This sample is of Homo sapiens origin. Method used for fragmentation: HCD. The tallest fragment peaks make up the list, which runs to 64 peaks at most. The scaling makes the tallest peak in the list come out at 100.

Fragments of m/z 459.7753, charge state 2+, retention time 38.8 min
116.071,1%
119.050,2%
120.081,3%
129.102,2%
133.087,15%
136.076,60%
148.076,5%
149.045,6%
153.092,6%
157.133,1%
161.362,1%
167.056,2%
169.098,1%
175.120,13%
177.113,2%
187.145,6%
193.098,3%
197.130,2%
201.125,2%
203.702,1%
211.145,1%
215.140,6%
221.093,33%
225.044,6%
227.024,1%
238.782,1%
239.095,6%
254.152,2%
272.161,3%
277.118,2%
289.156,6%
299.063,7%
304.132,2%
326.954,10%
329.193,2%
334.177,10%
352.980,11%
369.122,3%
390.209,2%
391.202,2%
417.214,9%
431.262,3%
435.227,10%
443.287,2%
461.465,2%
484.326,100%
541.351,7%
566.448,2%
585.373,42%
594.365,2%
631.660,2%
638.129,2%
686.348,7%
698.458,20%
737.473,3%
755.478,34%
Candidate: YGLTPLVR 50%; alternatively YGITPLVR 50%
These differ only by I and L, which have the same mass.
Peak annotations (first sequence):
136.076,Imm-Y
175.120,y1
187.145,int. LT-CO
193.098,a2
197.130,int. LT-H2O
211.145,int. PL
215.140,int. LT
221.093,b2
254.152,int. GLT-H2O
272.161,int. GLT
334.177,b3
417.214,b4-H2O
435.227,b4
484.326,y4
585.373,y5
698.458,y6
737.473,y7-H2O
755.478,y7